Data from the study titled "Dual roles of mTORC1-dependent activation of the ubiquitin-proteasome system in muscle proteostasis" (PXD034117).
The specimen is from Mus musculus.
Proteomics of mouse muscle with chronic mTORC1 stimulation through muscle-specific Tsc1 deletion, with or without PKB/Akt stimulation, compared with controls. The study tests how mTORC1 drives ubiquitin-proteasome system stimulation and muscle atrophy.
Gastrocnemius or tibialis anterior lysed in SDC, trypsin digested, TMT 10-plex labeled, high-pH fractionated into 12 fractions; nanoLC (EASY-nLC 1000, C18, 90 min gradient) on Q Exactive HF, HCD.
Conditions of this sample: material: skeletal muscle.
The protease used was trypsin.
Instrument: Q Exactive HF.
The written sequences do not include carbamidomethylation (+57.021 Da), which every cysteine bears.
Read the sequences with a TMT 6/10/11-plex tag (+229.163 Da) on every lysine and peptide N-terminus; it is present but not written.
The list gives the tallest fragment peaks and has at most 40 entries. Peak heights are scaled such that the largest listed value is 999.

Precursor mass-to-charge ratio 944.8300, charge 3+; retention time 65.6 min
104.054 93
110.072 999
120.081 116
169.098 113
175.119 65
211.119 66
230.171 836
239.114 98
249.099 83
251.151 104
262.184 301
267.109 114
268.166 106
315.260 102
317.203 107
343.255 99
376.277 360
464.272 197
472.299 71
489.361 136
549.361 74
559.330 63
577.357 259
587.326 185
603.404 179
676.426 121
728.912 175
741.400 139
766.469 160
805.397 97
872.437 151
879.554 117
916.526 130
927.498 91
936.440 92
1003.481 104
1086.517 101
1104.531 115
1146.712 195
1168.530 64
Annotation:
104.054: immonium M
110.072: immonium H
211.119: int(TH-CO)
230.171: intact tag
239.114: int(TH)
249.099: int(HE-H2O)
251.151: int(HL)
267.109: int(HE)
315.260: a(1)
343.255: b(1)
376.277: y(1)
472.299: b(2)
489.361: y(2)
559.330: a(3)
587.326: b(3)
603.404: y(3)
741.400: b(5)-CH4SO
766.469: y(4)
805.397: b(5)
872.437: b(6)-CH4SO
879.554: y(5)
936.440: b(6)
Proposed peptide: IEDM[Oxidation]AMM[Oxidation]THLHEPGVLYNLK
Confidence in the match: fairly confident, 90%
Modified residues: oxidation on M4 and oxidation on M7
Calculated monoisotopic mass: 2831.4426 Da
Matched intensity: 64%
Bonds covered: 10 of 19
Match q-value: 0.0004
Organism: Mus musculus
Residues whose order the peaks leave open: M4-A5, M7-V15